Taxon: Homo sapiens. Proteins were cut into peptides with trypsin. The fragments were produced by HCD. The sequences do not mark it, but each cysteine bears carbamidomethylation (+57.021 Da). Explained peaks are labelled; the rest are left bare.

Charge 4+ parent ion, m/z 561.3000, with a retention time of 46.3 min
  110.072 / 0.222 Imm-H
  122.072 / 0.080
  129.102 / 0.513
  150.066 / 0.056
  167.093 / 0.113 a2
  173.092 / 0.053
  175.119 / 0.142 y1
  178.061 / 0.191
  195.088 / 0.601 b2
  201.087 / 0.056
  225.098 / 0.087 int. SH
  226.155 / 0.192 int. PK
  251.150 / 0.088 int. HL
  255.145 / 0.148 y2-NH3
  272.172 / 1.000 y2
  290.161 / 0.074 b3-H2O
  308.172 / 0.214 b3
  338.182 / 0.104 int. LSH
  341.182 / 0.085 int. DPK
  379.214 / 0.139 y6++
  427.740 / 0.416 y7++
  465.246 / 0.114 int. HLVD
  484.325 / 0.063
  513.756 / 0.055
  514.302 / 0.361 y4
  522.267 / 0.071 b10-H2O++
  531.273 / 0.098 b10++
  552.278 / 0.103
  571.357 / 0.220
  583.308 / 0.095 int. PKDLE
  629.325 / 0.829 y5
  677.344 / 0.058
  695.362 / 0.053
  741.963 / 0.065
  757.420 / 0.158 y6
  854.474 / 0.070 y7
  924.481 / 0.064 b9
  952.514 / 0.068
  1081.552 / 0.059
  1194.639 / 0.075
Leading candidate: GHLESSLLSHLVDPKDLEPR
Posterior probability: 0.99
Alternative assignments: n/a
Modifications: none
Chemical formula: C98H160N28O32
Calculated monoisotopic mass: 2241.1753 Da
Share of listed intensity explained: 76%
Bond coverage: 10 of 19
From protein: Galactosylgalactosylxylosylprotein 3-beta-glucuronosyltransferase 3 (B3GAT3, O94766)
Position in protein: 278-297
Organism: Homo sapiens